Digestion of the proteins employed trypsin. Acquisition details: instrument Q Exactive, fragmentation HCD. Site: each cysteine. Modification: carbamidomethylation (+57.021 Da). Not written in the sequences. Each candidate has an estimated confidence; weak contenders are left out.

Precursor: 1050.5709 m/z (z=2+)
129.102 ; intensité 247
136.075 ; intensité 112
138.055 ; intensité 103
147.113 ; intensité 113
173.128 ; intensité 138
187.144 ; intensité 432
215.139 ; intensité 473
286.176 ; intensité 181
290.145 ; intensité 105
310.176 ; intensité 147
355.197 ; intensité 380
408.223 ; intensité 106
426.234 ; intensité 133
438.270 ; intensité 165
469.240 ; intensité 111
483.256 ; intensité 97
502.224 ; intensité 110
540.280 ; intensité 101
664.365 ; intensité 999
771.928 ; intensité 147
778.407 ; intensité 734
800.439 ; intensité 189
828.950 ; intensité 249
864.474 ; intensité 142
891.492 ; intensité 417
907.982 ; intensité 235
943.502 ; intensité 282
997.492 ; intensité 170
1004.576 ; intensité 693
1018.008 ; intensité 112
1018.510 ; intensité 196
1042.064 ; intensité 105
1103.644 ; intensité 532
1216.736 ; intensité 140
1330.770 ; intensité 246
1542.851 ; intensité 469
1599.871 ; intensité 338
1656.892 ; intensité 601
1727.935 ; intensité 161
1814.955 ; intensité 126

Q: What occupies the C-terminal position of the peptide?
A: Lysine, K.

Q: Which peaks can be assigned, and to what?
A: {"y1-H2O+": 129.102, "imm. Y": 136.075, "y1+": 147.113, "a2+": 187.144, "b2+": 215.139, "b3+": 286.176, "y2+": 310.176, "b4-H2O+": 355.197, "b5-H2O+": 426.234, "y3+": 438.270, "internal NPEK": 469.240, "b6-H2O+": 483.256, "b7-H2O+": 540.280, "y5+": 664.365, "y13++": 771.928, "y6+": 778.407, "y14++": 800.439, "y15++": 828.950, "y16++": 864.474, "y7+": 891.492, "y17++": 907.982, "y18++": 943.502, "b11+": 997.492, "y8+": 1004.576, "precursor-NH3++": 1042.064, "y9+": 1103.644, "y10+": 1216.736, "y11+": 1330.770, "y13+": 1542.851, "y14+": 1599.871, "y15+": 1656.892, "y16+": 1727.935, "y17+": 1814.955}

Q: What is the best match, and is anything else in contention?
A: TLASAGGPDNLVLLNPEKYK, 0.99

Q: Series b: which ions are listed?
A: b2, b3 and b11.

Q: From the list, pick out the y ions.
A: y1, y2, y3, y5, y6, y7, y8, y9, y10, y11, y13, y14, y15, y16, y17 and y18.

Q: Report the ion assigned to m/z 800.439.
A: It is y14++ at m/z 800.439: the last 14 residues (GPDNLVLLNPEKYK), charge 2+.

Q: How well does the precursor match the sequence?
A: The computed m/z is 1050.5704; the error is therefore +0.5 ppm.